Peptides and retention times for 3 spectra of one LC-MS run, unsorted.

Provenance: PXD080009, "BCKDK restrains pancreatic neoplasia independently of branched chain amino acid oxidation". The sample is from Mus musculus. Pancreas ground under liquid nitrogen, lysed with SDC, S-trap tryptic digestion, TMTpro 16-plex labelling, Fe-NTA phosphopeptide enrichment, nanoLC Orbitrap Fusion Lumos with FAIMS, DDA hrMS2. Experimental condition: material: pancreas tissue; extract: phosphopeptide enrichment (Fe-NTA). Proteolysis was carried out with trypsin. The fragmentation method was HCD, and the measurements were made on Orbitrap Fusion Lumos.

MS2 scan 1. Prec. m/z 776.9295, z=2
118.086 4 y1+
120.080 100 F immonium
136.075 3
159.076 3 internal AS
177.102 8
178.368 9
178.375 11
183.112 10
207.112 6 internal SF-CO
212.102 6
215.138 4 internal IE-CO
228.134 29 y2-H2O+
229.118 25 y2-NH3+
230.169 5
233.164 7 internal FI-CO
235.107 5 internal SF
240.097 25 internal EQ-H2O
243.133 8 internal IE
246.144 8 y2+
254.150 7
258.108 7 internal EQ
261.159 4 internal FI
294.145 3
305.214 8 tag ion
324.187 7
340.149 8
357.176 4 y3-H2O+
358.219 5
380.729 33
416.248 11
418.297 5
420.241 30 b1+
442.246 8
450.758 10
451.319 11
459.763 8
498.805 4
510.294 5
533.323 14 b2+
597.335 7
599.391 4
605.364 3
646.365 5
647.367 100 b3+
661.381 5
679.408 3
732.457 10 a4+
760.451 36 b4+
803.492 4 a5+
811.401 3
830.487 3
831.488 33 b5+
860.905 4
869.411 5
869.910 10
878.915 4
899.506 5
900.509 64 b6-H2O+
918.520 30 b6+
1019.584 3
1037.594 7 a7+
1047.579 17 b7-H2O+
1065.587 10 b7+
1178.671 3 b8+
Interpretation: [TMTpro]-DINLASFIEQV [99%]
RT (min): 178.6

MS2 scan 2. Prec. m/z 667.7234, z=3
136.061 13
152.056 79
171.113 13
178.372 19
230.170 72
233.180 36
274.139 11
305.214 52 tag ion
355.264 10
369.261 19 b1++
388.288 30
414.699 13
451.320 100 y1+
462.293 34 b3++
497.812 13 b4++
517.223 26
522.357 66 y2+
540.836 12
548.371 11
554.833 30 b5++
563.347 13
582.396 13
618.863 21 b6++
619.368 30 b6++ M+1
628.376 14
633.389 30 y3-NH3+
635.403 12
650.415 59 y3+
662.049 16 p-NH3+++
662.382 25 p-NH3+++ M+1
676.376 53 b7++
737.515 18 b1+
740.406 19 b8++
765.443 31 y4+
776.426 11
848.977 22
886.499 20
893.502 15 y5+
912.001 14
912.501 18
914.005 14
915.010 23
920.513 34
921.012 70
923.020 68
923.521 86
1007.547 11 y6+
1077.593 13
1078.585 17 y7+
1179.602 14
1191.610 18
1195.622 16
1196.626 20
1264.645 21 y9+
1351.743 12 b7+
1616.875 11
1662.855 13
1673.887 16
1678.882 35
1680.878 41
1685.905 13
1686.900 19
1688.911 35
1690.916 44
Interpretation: [TMTpro]-K[TMTpro]GEANQN[Deamidated]QAK[TMTpro] [99%]
RT (min): 41.9

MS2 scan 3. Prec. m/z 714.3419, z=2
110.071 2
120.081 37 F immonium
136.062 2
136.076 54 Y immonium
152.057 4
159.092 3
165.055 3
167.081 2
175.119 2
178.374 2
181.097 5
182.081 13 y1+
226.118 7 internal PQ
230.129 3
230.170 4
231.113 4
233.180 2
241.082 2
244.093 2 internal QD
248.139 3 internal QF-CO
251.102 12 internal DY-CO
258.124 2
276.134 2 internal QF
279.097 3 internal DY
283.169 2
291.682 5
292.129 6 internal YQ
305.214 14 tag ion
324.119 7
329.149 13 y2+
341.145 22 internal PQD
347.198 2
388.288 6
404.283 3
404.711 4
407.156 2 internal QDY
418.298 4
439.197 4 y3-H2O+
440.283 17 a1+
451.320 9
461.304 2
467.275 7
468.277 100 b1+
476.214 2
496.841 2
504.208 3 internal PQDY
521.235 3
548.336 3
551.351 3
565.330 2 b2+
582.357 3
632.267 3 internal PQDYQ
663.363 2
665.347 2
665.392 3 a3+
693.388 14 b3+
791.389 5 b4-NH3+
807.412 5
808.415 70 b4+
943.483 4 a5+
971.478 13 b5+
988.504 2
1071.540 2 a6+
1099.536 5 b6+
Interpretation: [TMTpro]-YPQDYQFY [99%]
RT (min): 111.2